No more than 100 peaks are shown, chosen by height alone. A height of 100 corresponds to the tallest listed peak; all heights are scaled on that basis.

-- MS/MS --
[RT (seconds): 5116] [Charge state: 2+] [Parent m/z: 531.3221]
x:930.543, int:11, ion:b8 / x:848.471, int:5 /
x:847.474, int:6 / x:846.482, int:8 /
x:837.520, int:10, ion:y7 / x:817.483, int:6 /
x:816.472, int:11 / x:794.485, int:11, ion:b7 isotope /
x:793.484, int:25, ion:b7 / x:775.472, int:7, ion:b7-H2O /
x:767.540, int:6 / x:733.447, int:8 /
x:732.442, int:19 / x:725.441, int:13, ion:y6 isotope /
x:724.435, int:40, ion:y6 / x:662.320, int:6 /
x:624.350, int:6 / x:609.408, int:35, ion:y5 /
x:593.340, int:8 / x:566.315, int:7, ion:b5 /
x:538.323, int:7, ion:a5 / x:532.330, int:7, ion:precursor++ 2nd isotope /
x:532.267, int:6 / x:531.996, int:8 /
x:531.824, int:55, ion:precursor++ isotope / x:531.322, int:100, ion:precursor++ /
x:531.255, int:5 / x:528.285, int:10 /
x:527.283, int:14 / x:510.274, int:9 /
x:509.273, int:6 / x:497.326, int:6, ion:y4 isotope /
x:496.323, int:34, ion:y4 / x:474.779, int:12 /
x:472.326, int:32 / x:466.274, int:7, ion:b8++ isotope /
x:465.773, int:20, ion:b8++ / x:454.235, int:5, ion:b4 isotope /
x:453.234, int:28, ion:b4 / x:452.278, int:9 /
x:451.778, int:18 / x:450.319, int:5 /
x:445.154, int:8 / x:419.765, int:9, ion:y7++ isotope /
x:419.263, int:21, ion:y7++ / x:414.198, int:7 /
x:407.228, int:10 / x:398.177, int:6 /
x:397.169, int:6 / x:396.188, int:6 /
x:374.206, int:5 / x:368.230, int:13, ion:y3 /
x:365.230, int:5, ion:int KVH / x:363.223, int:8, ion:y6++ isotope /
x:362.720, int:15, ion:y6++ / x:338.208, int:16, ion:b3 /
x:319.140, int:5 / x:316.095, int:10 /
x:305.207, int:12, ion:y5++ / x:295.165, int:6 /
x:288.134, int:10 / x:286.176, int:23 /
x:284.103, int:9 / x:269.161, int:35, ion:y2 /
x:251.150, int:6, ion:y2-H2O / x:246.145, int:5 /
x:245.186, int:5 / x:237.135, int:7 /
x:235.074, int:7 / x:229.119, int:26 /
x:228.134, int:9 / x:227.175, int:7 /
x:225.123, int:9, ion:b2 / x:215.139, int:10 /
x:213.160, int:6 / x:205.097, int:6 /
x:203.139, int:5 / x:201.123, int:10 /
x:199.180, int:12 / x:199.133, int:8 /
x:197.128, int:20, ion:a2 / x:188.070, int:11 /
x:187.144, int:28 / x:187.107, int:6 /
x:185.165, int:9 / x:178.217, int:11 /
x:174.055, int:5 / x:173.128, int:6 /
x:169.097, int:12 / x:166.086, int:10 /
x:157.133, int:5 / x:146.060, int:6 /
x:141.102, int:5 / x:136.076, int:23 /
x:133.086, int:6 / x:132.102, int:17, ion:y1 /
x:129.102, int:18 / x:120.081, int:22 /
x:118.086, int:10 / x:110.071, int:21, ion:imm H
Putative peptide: (-17.03)-QLLDIKVHL (high, 99%)
Modified residues: cyclisation to pyroglutamate on the N-terminus
Molecular formula: C50H84N12O13
Calculated mass: 1060.6281 Da
Backbone bonds with an ion: 7 of 8
Observed mass: 1060.630 Da

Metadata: The biological material was derived from Homo sapiens. Experimental condition: extract: HLA-I bound peptides (immunoprecipitation). Enzyme: none (no digestion step). Instrument = Orbitrap Fusion Lumos; fragmentation = HCD.